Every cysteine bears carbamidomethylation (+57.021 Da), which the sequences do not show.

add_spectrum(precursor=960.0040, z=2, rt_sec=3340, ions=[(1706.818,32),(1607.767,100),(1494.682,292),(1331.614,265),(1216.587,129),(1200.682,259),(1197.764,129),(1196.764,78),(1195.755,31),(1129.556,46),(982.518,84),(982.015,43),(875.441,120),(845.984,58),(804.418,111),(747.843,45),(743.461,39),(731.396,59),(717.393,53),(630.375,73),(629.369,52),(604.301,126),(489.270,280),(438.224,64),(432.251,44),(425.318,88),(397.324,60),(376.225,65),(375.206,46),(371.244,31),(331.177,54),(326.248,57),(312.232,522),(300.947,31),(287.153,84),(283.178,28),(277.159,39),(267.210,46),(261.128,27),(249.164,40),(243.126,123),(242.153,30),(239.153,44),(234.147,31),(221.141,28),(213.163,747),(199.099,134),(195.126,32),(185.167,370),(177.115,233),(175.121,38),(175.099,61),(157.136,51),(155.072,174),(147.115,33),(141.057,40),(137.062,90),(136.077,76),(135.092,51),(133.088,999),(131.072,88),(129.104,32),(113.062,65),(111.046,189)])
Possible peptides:
- LVVLYDSN(-nh3)DISLDGPTSK: 70%
- anything else: 30%
Identified fragments:
129.104: y(1)-H2O
136.077: Imm-Y
147.115: y(1)
185.167: a(2)
213.163: b(2)
234.147: y(2)
249.164: internal LY-CO
277.159: internal LY
312.232: b(3)
376.225: internal VLY
397.324: a(4)
425.318: b(4)
432.251: y(4)
489.270: y(5)
604.301: y(6)
717.393: y(7)
747.843: y(14) 2+
804.418: y(8)
1129.556: y(11)
1216.587: y(12)
1331.614: y(13)
1494.682: y(14)
1607.767: y(15)

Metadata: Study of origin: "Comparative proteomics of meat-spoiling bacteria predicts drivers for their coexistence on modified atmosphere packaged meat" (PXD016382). Conditions of this sample: material: bacterial cells; medium: meat simulation medium; time: exponential growth phase. The proteins were cleaved with trypsin. Spectra from Q Exactive HF-X, fragmentation method HCD.